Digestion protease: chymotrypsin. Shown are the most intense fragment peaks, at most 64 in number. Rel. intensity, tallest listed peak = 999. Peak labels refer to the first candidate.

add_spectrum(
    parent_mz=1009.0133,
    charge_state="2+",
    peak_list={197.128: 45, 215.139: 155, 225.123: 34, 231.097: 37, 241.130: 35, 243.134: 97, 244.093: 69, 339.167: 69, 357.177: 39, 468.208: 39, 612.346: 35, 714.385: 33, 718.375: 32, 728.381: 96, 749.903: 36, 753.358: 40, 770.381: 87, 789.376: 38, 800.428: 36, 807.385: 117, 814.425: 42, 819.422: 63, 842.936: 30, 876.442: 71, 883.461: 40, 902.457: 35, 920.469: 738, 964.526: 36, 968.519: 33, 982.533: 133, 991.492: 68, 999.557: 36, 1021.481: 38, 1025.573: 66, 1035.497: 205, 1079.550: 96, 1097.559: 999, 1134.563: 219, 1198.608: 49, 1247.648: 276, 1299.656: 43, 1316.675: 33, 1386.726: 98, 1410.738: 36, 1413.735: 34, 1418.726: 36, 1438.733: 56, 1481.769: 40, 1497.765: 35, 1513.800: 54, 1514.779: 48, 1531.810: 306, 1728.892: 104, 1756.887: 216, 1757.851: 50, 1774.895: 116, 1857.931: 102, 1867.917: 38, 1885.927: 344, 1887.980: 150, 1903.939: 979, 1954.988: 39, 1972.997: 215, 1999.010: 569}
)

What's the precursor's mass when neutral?
2016.012 Da, the result of (m/z minus 1.00728) times 2.

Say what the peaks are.
718.375 (y6); 819.422 (y7 +T); 920.469 (y8 +T); 1035.497 (y9 +D); 1134.563 (y10 +V); 1247.648 (y11 +L); 1531.810 (y13 +QR); 1774.895 (y15 +NE); 1887.980 (y16 +I); 243.134 (b2 +EI); 357.177 (b3 +N); 770.381 (b6 +EQR); 883.461 (b7 +L); 982.533 (b8 +V); 1097.559 (b9 +D); 1198.608 (b10 +T); 1299.656 (b11 +T); 728.381 (b12^2 +R); 814.425 (b14^2 +AT); 1756.887 (b15 +E); 1885.927 (b16 +E); 902.457 (y8-H2O); 1386.726 (y12-NH3); 1513.800 (y13-H2O); 1514.779 (y13-NH3); 225.123 (b2-H2O); 339.167 (b3-H2O); 468.208 (b4-H2O); 753.358 (b6-NH3); 964.526 (b8-H2O); 1079.550 (b9-H2O); 1438.733 (b12-NH3); 1867.917 (b16-H2O); 215.139 (a2); 1728.892 (a15); 1857.931 (a16); 231.097 (internal TE); 244.093 (internal NE)

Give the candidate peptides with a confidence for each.
EINEQRLVDTTRATEEL
Confidence: high, 99%

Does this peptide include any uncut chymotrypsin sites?
1: after L7.

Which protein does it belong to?
Synaptonemal complex protein 4 (syp-4, Q9N5K3), residues 135 to 151.